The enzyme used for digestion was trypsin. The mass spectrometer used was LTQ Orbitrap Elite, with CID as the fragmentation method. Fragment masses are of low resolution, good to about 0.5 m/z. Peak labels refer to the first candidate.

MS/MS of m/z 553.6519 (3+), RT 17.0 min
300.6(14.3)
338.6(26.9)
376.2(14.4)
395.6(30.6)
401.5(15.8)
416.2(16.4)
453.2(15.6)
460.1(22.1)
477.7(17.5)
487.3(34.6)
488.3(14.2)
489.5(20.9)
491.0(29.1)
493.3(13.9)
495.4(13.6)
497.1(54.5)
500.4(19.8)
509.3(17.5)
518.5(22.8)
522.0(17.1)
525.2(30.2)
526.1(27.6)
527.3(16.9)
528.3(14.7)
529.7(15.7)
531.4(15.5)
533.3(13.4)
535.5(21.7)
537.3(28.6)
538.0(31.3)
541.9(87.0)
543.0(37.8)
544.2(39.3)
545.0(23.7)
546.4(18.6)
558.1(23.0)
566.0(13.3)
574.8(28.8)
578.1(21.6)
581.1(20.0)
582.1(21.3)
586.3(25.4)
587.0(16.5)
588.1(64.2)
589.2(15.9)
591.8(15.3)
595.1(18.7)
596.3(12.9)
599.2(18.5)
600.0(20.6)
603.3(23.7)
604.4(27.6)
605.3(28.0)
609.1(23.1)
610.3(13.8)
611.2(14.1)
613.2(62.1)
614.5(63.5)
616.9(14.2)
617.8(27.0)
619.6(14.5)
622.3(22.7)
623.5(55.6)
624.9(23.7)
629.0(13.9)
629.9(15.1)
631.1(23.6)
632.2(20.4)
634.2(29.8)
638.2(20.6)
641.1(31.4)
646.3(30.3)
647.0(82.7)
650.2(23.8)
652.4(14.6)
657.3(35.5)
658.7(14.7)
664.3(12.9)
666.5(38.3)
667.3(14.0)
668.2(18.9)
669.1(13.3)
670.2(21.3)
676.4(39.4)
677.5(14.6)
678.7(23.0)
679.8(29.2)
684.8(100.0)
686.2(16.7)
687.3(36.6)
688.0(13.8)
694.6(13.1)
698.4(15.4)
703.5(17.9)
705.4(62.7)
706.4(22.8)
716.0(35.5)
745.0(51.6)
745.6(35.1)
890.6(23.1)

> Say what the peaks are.
416.2 y3, 487.3 y4, 705.4 y6, 890.6 y8, 495.4 y9++, 623.5 y11++, 745.0 y13++, 497.1 y13+++, 622.3 b12++, 687.3 y12++ or y6-H2O, 488.3 y4 iso1, 706.4 y6 iso1

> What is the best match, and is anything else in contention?
1. GIDKQKVGQFAAQIR, probability 99%

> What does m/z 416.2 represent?
The ion y3 gives the peak at m/z 416.2; it corresponds to the last 3 residues (QIR), charge 1+.